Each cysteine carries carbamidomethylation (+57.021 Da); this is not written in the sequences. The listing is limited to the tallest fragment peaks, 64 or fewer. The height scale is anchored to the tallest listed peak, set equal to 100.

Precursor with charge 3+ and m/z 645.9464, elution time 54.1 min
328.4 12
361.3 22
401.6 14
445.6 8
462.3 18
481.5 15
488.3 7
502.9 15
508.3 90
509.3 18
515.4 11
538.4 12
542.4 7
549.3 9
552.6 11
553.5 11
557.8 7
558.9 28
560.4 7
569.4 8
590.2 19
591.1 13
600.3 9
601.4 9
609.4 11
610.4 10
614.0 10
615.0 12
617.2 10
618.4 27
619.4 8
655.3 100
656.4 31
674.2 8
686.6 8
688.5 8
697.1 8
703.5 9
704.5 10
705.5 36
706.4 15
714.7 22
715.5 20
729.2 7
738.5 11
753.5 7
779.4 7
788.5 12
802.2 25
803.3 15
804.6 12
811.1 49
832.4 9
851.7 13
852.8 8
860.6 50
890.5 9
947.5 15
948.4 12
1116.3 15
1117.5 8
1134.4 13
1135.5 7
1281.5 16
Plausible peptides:
- DTVDEKDDESFFFEGR	99%
PTMs: none
Molecular formula: C84H118N20O33
Precursor error: +0.2 ppm
Intensity explained: 45%
Cleavages seen: 8 of 15
Species: Trypanosoma cruzi
Measured neutral mass: 1934.817 Da
Residues whose order the peaks leave open: D1-T2, K6-S10, E14-R16
Fragment annotation: 361.3 is y3 | 508.3 is y4 | 655.3 is y5 | 328.4 is y5 2+ | 753.5 is y12 2+ | 811.1 is y13 2+ | 860.6 is y14 2+ | 560.4 is b5 | 1134.4 is b10 | 1281.5 is b11 | 714.7 is b12 2+ | 788.5 is b13 2+ | 542.4 is b5-H2O | 515.4 is b9-H2O 2+ | 779.4 is b13-H2O 2+ | 509.3 is y4 13C | 656.4 is y5 13C | 1135.5 is b10 13C

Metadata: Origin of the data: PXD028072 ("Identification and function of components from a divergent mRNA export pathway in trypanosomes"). Derived from Trypanosoma cruzi Dm28c. Experimental condition: strain: Dm28c; treatment: pull-down bait TcSub2. Protease used: trypsin. What were the spectra measured on? LTQ Orbitrap XL ETD. Fragment m/z values are accurate only to about 0.5.